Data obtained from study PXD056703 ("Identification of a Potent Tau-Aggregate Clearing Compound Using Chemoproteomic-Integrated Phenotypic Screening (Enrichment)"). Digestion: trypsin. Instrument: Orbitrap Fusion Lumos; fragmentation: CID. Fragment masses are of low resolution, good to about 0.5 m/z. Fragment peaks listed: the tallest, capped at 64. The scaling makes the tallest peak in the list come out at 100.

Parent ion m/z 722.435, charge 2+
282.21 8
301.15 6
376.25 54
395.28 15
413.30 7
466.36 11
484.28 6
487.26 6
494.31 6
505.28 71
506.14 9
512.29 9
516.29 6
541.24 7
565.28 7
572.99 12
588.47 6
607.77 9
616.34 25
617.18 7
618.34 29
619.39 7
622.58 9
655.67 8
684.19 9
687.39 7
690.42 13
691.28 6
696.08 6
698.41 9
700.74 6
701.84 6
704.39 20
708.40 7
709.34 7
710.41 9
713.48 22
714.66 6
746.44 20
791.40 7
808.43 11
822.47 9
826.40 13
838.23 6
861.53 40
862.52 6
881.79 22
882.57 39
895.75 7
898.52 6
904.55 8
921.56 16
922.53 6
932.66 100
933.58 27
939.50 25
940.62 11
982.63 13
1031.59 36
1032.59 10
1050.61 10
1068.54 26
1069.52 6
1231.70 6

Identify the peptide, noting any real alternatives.
LVSIVADQLEK[+229.1629]
Confidence in the match: confident, 99%
Close rivals: n/a

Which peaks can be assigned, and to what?
m/z 376.25: y1
m/z 505.28: y2
m/z 618.34: y3
m/z 746.44: y4
m/z 861.53: y5
m/z 932.66: y6
m/z 1031.59: y7
m/z 516.29: y7++
m/z 572.99: y8++
m/z 1231.70: y9
m/z 616.34: y9++
m/z 413.30: b4
m/z 512.29: b5
m/z 698.41: b7
m/z 826.40: b8
m/z 939.50: b9
m/z 1068.54: b10
m/z 487.26: y2-H2O
m/z 282.21: b3-H2O
m/z 395.28: b4-H2O
m/z 494.31: b5-H2O
m/z 565.28: b6-H2O
m/z 808.43: b8-H2O
m/z 921.56: b9-H2O
m/z 1050.61: b10-H2O
m/z 484.28: a5
m/z 713.48: p-H2O++
m/z 506.14: y2 13C
m/z 619.39: y3 13C
m/z 862.52: y5 13C
m/z 933.58: y6 13C
m/z 940.62: b9 13C
m/z 1032.59: y7 13C
m/z 1069.52: b10 13C

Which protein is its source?
UDP-N-acetylglucosamine--peptide N-acetylglucosaminyltransferase 110 kDa subunit (OGT, O15294), residues 489 to 499.

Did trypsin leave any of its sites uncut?
Count: 0.

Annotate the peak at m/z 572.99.
m/z 572.99 corresponds to y8++, i.e. the last 8 residues (IVADQLEK), charge 2+.